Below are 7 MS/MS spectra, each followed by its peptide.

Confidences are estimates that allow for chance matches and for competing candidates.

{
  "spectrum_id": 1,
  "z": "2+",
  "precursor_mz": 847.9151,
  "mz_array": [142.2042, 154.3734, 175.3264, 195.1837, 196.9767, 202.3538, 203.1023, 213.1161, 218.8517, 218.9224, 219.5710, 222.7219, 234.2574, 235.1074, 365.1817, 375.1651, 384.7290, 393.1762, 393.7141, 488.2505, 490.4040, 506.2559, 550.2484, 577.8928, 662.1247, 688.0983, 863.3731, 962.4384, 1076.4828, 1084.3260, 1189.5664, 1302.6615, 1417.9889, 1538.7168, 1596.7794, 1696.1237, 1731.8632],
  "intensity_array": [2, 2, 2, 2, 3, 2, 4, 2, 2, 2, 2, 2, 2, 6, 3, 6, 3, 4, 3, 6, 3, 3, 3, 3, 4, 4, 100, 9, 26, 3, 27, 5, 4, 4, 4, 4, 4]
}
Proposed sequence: FSGTILNVPDTSDNSK (confidence 0.90)
Bonds covered: 7 of 15
Peak assignments:
235.1074	b2+
365.1817	a4+
375.1651	b4-H2O+
393.1762	b4+
488.2505	b5-H2O+
506.2559	b5+
550.2484	y5+
863.3731	y8+
962.4384	y9+
1076.4828	y10+
1189.5664	y11+
1302.6615	y12+

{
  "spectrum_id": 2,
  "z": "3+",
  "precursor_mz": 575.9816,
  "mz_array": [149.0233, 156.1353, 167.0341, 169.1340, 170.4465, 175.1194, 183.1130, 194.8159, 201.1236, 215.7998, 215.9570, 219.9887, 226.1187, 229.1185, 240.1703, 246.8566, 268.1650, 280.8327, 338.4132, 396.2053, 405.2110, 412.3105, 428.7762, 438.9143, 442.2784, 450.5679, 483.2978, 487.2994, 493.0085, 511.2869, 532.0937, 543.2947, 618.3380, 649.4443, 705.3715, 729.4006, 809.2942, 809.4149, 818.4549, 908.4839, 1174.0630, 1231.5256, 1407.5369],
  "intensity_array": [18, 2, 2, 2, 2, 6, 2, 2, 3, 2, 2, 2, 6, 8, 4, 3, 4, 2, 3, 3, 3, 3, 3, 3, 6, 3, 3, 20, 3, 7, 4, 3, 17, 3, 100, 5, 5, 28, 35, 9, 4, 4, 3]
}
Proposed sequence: DKPVAPSNVLSMAQLR (confidence 0.90)
Bonds covered: 7 of 15
Peak assignments:
175.1194	y1+
183.1130	int LS-H2O
201.1236	int LS
226.1187	b2-H2O+
268.1650	int PVA
396.2053	b8-H2O++
405.2110	b8++
487.2994	y4+
511.2869	b5+
618.3380	y5+
705.3715	y6+
809.4149	b8+
818.4549	y7+
908.4839	b9+

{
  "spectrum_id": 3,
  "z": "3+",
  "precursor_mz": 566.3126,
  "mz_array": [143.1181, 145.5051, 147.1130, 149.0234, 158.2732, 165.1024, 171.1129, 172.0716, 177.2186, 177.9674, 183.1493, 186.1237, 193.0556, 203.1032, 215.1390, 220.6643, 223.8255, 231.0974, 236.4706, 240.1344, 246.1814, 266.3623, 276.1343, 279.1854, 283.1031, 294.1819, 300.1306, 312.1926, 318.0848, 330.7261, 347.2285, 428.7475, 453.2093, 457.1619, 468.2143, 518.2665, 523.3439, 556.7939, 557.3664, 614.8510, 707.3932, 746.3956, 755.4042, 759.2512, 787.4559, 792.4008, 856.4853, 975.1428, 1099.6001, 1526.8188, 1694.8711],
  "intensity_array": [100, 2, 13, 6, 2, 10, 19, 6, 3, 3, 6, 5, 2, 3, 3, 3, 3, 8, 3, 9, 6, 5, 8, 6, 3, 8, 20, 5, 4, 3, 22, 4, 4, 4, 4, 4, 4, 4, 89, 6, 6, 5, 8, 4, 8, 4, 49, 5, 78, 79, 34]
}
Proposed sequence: GLNGQKPSGATEPITVK (confidence 0.90)
Bonds covered: 7 of 16
Peak assignments:
143.1181	a2+
147.1130	y1+
171.1129	b2+
172.0716	int NG
203.1032	int TE-CO
215.1390	int IT
231.0974	int TE
246.1814	y2+
279.1854	y5++
294.1819	int PIT-H2O
300.1306	int NGQ
312.1926	int PIT
347.2285	y3+
453.2093	b5-NH3+
557.3664	y5+
755.4042	y15-NH3++
787.4559	y7+
1099.6001	y11+
1526.8188	y15+

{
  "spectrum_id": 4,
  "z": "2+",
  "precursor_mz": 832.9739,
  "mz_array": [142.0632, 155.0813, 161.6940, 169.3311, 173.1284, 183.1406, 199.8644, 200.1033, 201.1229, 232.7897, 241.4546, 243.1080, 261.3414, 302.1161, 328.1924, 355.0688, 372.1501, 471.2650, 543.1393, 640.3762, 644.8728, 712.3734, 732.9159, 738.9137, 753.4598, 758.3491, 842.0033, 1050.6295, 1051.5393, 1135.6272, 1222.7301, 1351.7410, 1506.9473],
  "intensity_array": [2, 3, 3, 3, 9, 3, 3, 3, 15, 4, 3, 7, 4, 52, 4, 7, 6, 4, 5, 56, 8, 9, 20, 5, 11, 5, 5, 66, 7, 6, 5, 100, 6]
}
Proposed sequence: TVIPGM(ox)PTVIPPGLTR (confidence 0.90)
Bonds covered: 6 of 15
Peak assignments:
155.0813	int PG
173.1284	a2+
201.1229	b2+
302.1161	int PGM(ox)
640.3762	y6+
712.3734	b7+
732.9159	y14++
753.4598	y7+
1050.6295	y10+
1351.7410	y13+

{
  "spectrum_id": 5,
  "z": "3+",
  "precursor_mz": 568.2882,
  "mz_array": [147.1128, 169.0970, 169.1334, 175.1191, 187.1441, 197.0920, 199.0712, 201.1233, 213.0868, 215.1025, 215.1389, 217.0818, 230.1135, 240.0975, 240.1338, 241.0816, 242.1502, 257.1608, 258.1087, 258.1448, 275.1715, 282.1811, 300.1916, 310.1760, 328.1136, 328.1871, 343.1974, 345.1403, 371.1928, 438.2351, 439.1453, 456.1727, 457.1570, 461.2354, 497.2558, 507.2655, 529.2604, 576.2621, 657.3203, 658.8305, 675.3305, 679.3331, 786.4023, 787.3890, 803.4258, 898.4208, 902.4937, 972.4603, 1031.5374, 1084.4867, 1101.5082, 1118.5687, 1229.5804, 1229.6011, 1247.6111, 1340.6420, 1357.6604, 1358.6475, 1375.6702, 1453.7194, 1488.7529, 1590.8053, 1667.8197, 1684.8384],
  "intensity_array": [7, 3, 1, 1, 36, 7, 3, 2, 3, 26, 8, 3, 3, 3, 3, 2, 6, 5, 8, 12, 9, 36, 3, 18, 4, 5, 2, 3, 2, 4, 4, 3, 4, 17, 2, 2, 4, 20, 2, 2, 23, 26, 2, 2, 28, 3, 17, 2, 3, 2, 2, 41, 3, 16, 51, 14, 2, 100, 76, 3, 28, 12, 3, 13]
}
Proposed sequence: (ac)-ATLQESEVKVDGEQK (confidence 0.99)
Bonds covered: 12 of 14
Peak assignments:
147.1128	y1+
187.1441	int TL-CO
197.0920	b2-H2O+
199.0712	int ES-H2O
215.1025	b2+
215.1389	int TL
217.0818	int ES
230.1135	int QE-CO
240.0975	int QE-H2O
242.1502	int LQ
257.1608	y2-H2O+
258.1087	int QE
258.1448	y2-NH3+
275.1715	y2+
300.1916	a3+
310.1760	b3-H2O+
328.1871	b3+
343.1974	int TLQ
345.1403	int QES
371.1928	int LQE
438.2351	b4-H2O+
461.2354	y4+
507.2655	y9-H2O++
576.2621	y5+
657.3203	y6-H2O+
675.3305	y6+
679.3331	y12-H2O++
786.4023	y7-NH3+
803.4258	y7+
902.4937	y8+
1031.5374	y9+
1118.5687	y10+
1229.6011	y11-H2O+
1247.6111	y11+
1357.6604	y12-H2O+
1358.6475	y12-NH3+
1375.6702	y12+
1488.7529	y13+

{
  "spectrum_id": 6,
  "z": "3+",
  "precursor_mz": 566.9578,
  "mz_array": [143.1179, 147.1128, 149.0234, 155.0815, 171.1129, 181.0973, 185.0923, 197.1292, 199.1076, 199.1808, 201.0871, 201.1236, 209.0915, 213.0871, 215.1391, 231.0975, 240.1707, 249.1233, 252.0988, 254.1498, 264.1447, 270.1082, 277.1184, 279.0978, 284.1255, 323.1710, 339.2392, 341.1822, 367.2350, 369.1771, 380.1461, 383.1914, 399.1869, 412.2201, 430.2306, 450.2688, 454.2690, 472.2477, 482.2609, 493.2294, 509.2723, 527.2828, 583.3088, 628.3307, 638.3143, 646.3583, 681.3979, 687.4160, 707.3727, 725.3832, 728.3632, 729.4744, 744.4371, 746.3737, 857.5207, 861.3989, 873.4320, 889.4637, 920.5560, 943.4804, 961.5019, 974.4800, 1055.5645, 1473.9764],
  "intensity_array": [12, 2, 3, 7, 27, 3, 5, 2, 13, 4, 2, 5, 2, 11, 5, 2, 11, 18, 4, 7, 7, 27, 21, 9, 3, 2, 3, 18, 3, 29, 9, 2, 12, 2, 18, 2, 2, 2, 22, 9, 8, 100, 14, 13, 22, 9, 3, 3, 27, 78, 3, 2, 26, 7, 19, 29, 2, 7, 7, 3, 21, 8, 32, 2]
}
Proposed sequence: DPGVITYDLPTPPGEK (confidence 0.99)
Bonds covered: 12 of 15
Peak assignments:
147.1128	y1+
155.0815	int PG
171.1129	int PT-CO
181.0973	int PT-H2O
185.0923	a2+
197.1292	int IT-H2O
199.1076	int PT
213.0871	b2+
215.1391	int IT
252.0988	b3-H2O+
254.1498	int PGV
264.1447	y5++
270.1082	b3+
279.0978	int YD
284.1255	int PGE
341.1822	a4+
367.2350	int PGVI
369.1771	b4+
380.1461	int TYD
412.2201	y4-H2O+
430.2306	y4+
454.2690	a5+
482.2609	b5+
493.2294	int ITYD
509.2723	y5-H2O+
527.2828	y5+
583.3088	b6+
628.3307	y6+
707.3727	y7-H2O+
725.3832	y7+
728.3632	b7-H2O+
746.3737	b7+
861.3989	b8+
974.4800	b9+

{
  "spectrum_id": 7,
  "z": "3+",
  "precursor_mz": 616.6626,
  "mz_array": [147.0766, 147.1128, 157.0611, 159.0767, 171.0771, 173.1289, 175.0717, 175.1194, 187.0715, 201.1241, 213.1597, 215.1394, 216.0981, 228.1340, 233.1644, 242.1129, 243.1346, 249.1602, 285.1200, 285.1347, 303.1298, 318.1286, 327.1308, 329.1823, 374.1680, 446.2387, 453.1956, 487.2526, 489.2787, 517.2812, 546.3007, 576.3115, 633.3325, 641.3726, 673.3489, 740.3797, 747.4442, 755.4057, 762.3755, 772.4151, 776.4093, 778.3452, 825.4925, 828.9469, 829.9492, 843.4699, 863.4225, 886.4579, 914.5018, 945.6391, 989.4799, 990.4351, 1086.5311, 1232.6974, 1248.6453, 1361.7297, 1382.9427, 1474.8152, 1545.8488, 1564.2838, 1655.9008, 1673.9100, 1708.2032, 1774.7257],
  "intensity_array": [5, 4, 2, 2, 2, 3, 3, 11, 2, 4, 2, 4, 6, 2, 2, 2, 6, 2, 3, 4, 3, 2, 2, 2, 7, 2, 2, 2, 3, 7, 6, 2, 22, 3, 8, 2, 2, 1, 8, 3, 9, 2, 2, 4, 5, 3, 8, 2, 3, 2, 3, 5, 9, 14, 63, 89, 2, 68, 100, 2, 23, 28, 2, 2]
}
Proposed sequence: SSQALLSQLYQSPNRR (confidence 0.90)
Bonds covered: 7 of 15
Peak assignments:
147.0766	a2+
157.0611	b2-H2O+
173.1289	int LS-CO
175.0717	b2+
175.1194	y1+
201.1241	int LS
216.0981	int SQ
285.1200	b3-H2O+
303.1298	b3+
329.1823	int LSQ
374.1680	b4+
487.2526	b5+
517.2812	y8++
740.3797	y6-NH3+
828.9469	y14-NH3++
1248.6453	y10+
1361.7297	y11+
1474.8152	y12+
1545.8488	y13+
1655.9008	y14-H2O+
1673.9100	y14+

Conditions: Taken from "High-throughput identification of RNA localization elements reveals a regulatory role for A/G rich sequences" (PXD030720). Source species: Mus musculus. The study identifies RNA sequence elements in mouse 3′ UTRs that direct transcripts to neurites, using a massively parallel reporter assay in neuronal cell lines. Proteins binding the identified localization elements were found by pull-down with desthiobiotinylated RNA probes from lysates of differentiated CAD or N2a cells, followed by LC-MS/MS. The enzyme used for digestion was trypsin. Note that the instrument was Q Exactive HF. Peaks come from MaxQuant's processed lists, in which most multiply charged fragments are given as 1+.